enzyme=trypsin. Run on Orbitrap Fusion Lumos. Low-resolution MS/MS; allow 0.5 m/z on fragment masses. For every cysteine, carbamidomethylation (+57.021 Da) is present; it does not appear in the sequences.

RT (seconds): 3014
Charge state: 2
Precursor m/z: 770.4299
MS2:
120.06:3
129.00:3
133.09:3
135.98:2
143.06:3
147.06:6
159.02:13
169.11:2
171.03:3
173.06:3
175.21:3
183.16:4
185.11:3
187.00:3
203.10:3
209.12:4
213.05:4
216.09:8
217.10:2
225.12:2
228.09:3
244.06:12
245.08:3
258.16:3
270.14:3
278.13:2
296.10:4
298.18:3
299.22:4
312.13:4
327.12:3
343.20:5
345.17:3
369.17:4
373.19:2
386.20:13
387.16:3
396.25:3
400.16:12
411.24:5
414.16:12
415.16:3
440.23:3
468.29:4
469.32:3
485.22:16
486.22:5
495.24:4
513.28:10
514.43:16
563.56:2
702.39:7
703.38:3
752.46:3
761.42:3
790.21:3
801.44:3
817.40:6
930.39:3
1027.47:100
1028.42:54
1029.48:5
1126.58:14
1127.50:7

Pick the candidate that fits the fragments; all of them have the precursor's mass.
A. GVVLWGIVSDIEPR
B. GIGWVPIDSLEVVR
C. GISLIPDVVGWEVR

Candidate B. Match counts for b and y ions: 3 for A, 13 for B and 3 for C.

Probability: 0.98
Fragment matches: 175.21 [y1], 373.19 [y3], 702.39 [y6], 817.40 [y7], 930.39 [y8], 1027.47 [y9], 514.43 [y9 2+], 1126.58 [y10], 171.03 [b2], 228.09 [b3], 414.16 [b4], 513.28 [b5], 400.16 [y7-H2O 2+], 396.25 [b4-H2O], 495.24 [b5-H2O], 143.06 [a2], 386.20 [a4], 485.22 [a5 or y4-NH3], 761.42 [p-H2O 2+], 159.02 [immonium W], 415.16 [b4 isotope], 703.38 [y6 isotope], 1028.42 [y9 isotope], 1127.50 [y10 isotope]